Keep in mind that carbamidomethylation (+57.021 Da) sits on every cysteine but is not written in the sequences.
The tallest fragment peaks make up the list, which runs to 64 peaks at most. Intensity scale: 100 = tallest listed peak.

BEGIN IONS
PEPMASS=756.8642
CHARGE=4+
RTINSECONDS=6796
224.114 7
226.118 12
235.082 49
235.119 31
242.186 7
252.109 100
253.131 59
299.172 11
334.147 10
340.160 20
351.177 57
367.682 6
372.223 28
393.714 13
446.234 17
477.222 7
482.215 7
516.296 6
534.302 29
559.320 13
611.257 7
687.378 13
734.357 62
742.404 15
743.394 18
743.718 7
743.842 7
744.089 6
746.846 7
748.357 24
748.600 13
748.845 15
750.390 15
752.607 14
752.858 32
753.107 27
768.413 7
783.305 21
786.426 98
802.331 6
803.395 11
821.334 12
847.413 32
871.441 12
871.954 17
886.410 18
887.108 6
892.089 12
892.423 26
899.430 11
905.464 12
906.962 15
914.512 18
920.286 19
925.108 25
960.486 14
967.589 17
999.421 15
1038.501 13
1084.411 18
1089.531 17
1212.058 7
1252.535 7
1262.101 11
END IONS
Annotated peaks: y2 at 253.131, y3 at 340.160, y4 at 477.222, y7 at 786.426, y7^2 at 393.714, y8 at 914.512, y15^2 at 871.441, y16^2 at 906.962, y23^3 at 892.089, y24^3 at 925.108, b2 at 252.109, b3 at 351.177, b4 at 482.215, b5 at 611.257, b7 at 783.305, b9 at 1084.411, b14^2 at 821.334, b17^2 at 999.421, y2-18 at 235.119, y7-18 at 768.413, b2-17 at 235.082, b3-17 at 334.147, a2 at 224.114, precursor-17^4 at 752.607, internal-LK at 242.186, internal-PLVHS at 534.302, precursor-17^4 M+1 at 752.858, precursor-17^4 M+2 at 753.107, y23^3 M+1 at 892.423
Candidate: NHVMEGDWDKAENDLNELKPLVHSPH, near certain
Monoisotopic mass: 3023.4196 Da; Mass error: +2.7 ppm; Protein: WD repeat-containing protein 26 (WDR26, Q9H7D7); Position in protein: 165-190; Species: Homo sapiens; Order taken from the database: N1-H2, G6-D7, W8-D9, E12-D14, L15-E17, P20-V22, P25-H26

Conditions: The sample under study is from Homo sapiens. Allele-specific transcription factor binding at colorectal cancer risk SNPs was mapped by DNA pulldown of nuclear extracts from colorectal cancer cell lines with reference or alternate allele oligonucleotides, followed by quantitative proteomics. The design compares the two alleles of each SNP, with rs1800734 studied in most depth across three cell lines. Recorded for this sample: strain: LoVo. Fragmentation = HCD.